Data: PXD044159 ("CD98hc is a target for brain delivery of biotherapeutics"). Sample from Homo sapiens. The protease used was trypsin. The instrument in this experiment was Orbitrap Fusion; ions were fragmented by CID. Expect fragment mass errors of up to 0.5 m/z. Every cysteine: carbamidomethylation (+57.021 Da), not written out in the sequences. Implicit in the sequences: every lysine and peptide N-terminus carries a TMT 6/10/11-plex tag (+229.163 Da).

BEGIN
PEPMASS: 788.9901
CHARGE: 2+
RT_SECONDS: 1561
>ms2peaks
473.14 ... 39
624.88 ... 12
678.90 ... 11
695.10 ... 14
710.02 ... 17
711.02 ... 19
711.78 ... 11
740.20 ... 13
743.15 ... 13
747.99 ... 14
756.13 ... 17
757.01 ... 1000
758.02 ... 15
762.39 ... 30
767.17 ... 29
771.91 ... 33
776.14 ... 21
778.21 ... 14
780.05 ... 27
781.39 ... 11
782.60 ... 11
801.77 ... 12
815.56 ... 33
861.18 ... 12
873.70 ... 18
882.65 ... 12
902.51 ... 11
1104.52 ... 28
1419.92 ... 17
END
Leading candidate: VKEAM[Oxidation]APK
Confidence: strong, 90%
Chemical formula: C62[13C]12H128N13[15N]3O18S | Theoretical neutral mass: 1575.9627 Da | Share of listed intensity explained: 10% | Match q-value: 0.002 | Source protein: Beta-casein (CSN2, P02666) | Observed mass: 1575.966 Da | Order not fixed by the main ion series: V1-E3, A4-A6, P7-K8
What each peak is:
473.14 y2
762.39 y5
815.56 b3
1104.52 b6
780.05 prec-H2O²⁺